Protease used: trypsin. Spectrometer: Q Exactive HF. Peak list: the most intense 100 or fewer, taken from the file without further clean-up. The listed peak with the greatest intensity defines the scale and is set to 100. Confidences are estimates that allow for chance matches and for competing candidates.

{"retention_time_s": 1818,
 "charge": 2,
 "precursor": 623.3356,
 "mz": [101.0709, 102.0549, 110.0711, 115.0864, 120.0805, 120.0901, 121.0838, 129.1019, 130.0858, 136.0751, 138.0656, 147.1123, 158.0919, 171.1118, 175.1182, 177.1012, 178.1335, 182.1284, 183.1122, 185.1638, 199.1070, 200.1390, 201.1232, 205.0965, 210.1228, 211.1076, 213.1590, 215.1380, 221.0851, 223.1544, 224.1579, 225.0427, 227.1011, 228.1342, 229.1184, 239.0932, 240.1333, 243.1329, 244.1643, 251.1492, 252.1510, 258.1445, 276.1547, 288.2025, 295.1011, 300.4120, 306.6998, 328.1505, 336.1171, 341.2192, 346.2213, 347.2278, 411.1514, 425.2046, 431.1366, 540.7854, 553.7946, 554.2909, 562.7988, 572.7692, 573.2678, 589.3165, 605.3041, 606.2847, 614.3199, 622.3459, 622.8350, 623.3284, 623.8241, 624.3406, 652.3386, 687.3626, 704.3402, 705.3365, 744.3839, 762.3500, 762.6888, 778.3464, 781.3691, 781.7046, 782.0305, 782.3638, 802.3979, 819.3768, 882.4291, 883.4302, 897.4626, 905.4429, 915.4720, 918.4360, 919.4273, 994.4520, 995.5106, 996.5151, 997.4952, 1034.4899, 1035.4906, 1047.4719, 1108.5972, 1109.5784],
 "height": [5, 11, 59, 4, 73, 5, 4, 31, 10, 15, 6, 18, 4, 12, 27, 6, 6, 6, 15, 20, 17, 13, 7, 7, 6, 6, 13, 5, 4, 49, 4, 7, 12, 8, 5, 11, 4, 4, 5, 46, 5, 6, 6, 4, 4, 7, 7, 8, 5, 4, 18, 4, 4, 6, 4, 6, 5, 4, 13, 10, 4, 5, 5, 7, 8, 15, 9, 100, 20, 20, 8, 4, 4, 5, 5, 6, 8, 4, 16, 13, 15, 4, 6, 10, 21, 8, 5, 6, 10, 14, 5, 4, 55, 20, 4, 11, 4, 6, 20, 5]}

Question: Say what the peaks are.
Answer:
immonium E	102.0549
immonium H	110.0711
immonium Y	136.0751
y1-17	158.0919
y1	175.1182
a2	223.1544
a2 13C	224.1579
internal-TGV-18	240.1333
b2	251.1492
b2 13C	252.1510
internal-TGV	258.1445
b3-18	346.2213
b3-18 13C	347.2278
precursor-18^2	614.3199
precursor^2	623.3284
y6	652.3386
y8	882.4291
y8 13C	883.4302
y9	995.5106
y9 13C	996.5151
y10	1108.5972

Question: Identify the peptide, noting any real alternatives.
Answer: HLLTETGVGYR
Confidence: 0.99
Runners-up: none close
Probably mixed in: TPEVDDEALEK [z=2] - y1 147.1123, b2 199.1070, y2 276.1547, b3 328.1505, y5 589.3165, y6 704.3402, y8 918.4360